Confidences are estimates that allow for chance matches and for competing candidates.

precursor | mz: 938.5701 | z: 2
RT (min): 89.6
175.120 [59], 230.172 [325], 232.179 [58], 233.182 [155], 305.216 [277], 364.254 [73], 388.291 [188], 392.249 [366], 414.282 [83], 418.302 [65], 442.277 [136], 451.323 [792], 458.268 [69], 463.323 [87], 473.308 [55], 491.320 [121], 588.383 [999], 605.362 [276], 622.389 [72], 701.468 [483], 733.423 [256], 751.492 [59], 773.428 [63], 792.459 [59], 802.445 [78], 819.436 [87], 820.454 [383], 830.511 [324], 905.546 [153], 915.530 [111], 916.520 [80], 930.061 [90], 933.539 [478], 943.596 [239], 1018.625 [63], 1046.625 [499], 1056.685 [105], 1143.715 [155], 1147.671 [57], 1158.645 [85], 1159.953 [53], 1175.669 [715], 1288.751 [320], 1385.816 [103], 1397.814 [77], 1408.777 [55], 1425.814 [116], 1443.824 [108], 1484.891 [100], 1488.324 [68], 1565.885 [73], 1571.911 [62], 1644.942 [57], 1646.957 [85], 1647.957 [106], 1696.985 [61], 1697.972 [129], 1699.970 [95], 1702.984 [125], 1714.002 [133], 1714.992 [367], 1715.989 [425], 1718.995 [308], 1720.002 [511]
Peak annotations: whole tag at 305.216; a1 at 364.254; b1 at 392.249; y1 at 451.323; a2 at 463.323; b2-H2O at 473.308; b2 at 491.320; y2 at 588.383; b3 at 605.362; y3 at 701.468; b4 at 733.423; a5 at 792.459; b5-H2O at 802.445; b5 at 820.454; y4 at 830.511; a6 at 905.546; b6-H2O at 915.530; b6-NH3 at 916.520; parent-NH3++ at 930.061; b6 at 933.539; y5 at 943.596; a7 at 1018.625; b7 at 1046.625; y6 at 1056.685; y7 at 1143.715; a8 at 1147.671; b8-NH3 at 1158.645; b8 at 1175.669; b9 at 1288.751; y9 at 1385.816; a10 at 1397.814; b10-NH3 at 1408.777; b10 at 1425.814; y10 at 1484.891
ID: (tmtpro)-SVNQSLLELHK(tmtpro)
Match probability: 99%
Mass error: +9.7 ppm
Share of listed intensity explained: 66%
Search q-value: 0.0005
Protein match: Ferritin heavy chain (Fth1, P09528)
Position in protein: 110-120
Observed mass: 1875.126 Da

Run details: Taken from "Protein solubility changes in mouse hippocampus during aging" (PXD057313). Sample source (organism): Mus musculus. Sample details: run type: fraction series; material: hippocampus; fraction: 9. Proteolysis: trypsin. Recorded with HCD fragmentation (instrument: Orbitrap Exploris 480).